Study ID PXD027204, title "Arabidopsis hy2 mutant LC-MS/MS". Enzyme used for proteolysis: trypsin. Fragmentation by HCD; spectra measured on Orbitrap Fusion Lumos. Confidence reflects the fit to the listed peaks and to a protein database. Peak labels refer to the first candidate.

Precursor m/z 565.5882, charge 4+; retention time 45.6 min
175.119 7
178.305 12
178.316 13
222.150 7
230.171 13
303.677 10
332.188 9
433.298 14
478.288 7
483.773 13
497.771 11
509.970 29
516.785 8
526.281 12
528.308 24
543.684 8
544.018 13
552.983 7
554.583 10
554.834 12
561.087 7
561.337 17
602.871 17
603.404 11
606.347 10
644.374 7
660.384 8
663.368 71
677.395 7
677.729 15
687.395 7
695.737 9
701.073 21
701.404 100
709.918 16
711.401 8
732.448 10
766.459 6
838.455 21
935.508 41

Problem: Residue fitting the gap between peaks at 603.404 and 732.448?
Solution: The observed gap, 129.044, agrees with the residue mass of glutamate (E), 129.043.

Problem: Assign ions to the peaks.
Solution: 433.298: y2 +GK(tmt); 603.404: y4 +GL; 732.448: y5 +E; 602.871: y7^2+ +K(tmt)D; 660.384: y8^2+ +D; 709.918: y9^2+ +V; 766.459: y10^2+ +I; 222.150: b2^2+ +(tmt)-GR; 528.308: b8^2+; 509.970: b10^3+ +K(tmt)D; 552.983: b11^3+ +E; 701.404: y9-NH3^2+; 711.401: b5-NH3; 561.087: prec-H2O^4+; 561.337: prec-NH3^4+; 230.171: intact tag

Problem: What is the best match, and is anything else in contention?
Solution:
* (tmt)-GRPSTIVDK(tmt)DEGLGK(tmt) (prob. 0.99)
Looks chimeric with: (tmt)-TFQGPPHGIQVER, 3+, precursor 565.64. Ions: 175.119: y1; 478.288: b2; 606.347: b3; 644.374: y5; 663.368: b4; 838.455: y7; 935.508: y8